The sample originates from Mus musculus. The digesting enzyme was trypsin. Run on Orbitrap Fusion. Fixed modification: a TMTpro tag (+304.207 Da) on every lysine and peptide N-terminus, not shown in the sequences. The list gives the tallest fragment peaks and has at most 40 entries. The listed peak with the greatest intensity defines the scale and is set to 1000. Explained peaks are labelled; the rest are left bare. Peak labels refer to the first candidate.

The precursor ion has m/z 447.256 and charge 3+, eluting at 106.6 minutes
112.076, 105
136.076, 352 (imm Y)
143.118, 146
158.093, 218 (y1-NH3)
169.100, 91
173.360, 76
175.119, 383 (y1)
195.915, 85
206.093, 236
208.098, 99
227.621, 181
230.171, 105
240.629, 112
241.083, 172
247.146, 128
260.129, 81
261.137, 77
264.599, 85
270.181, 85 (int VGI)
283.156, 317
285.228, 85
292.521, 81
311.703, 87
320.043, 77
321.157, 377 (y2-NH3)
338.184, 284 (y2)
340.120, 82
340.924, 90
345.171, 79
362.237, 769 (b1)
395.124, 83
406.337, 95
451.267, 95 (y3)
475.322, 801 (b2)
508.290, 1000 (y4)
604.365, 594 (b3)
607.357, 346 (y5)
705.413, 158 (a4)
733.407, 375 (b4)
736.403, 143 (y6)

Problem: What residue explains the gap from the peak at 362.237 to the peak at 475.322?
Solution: gap=113.085; residue=leucine or isoleucine (L/I); residue mass=113.084

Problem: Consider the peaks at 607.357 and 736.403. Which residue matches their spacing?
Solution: Delta = 129.046; match: glutamate (E) (residue mass 129.043).

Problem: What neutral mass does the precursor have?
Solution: 1338.746 Da; that is (m/z − 1.00728) times 3.

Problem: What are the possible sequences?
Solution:
1. GIEEVGIYR	very high

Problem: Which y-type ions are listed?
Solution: y1, y2, y3, y4, y5 and y6.

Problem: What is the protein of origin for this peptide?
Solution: Active breakpoint cluster region-related protein (Abr, Q5SSL4), residues 675 to 683.

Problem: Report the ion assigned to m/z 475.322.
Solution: That's b2 at m/z 475.322, in other words the first 2 residues (GI), charge 1+.

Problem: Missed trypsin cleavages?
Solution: No, none.